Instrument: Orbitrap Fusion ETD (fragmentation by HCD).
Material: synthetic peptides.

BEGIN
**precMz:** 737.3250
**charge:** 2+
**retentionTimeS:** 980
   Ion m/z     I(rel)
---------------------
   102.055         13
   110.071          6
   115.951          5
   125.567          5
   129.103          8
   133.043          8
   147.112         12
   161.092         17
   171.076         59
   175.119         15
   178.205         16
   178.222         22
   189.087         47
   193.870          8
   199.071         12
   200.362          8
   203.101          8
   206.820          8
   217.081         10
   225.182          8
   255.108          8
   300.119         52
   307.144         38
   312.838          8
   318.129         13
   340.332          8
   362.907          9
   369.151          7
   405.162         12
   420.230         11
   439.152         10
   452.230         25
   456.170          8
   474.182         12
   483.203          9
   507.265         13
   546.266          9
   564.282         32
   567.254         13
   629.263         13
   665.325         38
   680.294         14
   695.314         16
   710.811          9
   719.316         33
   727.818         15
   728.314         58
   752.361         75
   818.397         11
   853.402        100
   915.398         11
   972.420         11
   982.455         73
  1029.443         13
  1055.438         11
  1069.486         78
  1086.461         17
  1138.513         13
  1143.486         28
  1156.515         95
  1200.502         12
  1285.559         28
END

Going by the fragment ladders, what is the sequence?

The precursor m/z of 737.3250 at charge 2+ translates to a neutral mass of 1472.635 Da.

We read the y series from the C-terminus, starting from water plus a proton (19.018):
y1 147.112: +128.094 = K
y2 307.144: +160.032 = C(+57.02)
y3 420.230: +113.086 = L/I
y4 507.265: +87.035 = S
y5 564.282: +57.017 = G
y6 665.325: +101.043 = T
y7 752.361: +87.036 = S
y8 853.402: +101.041 = T
y9 982.455: +129.053 = E
y10 1069.486: +87.031 = S
y11 1156.515: +87.029 = S
y12 1285.559: +129.044 = E
Delta (MH+ - last y): 188.08 = maybe S + T; order not shown

Stepping through the b ions from the N-terminus, beginning from a proton (1.007):
b2 189.087: +188.080 = maybe G + M, or S + T; order not shown
b3 318.129: +129.042 = E
b4 405.162: +87.033 = S

Putting the steps together: [188.080]ESSETSTGSLC(cam)K. This is not a full sequence. L stands for leucine or isoleucine, which have the same mass.

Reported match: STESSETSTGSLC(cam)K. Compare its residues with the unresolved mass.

188.080 = ST (calculated 188.080)
Whole peptide: calculated 1472.630 Da, measured 1472.635.

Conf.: very high, 99%
Labelled peaks: 102.055: E immonium, 129.103: y1-H2O, 133.043: C(cam) immonium, 147.112: y1, 161.092: a2, 171.076: b2-H2O, 189.087: b2, 199.071: internal-ES-H2O, 217.081: internal-ES, 300.119: b3-H2O, 307.144: y2, 318.129: b3, 405.162: b4, 420.230: y3, 474.182: b5-H2O, 507.265: y4, 546.266: y5-H2O, 564.282: y5, 665.325: y6, 728.314: parent-H2O(2+), 752.361: y7, 853.402: y8, 982.455: y9, 1069.486: y10, 1138.513: y11-H2O, 1156.515: y11, 1285.559: y12